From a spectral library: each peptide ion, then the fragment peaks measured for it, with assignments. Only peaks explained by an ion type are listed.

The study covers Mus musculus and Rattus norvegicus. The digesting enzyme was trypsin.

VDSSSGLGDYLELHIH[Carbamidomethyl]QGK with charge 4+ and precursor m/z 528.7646
(102.055, 12) (immonium E)
(110.072, 12) (immonium H)
(129.102, 20) (y1-H2O)
(136.076, 100) (immonium Y)
(175.071, 14) (internal-SS)
(187.107, 14) (a2)
(203.066, 11) (internal-DS)
(204.134, 11) (y2)
(215.103, 21) (b2)
(243.135, 10) (internal-LE)
(251.102, 13) (internal-DY-CO)
(279.097, 11) (internal-DY)
(332.192, 14) (y3)
(336.119, 20) (internal-GDY)
(445.250, 13) (y7++)
(509.775, 14) (y8++)
(515.208, 16) (b6-H2O)
(526.276, 36) (y4)
(533.222, 14) (b6)
(566.317, 37) (y9++)
(639.357, 26) (y5)
(647.849, 22) (y10++)
(705.360, 13) (y11++)
(733.878, 25) (y12++)
(734.373, 38) (y12++ isotope)
(776.414, 37) (y6)
(889.501, 22) (y7)
(1018.546, 21) (y8)
How sure: 0.90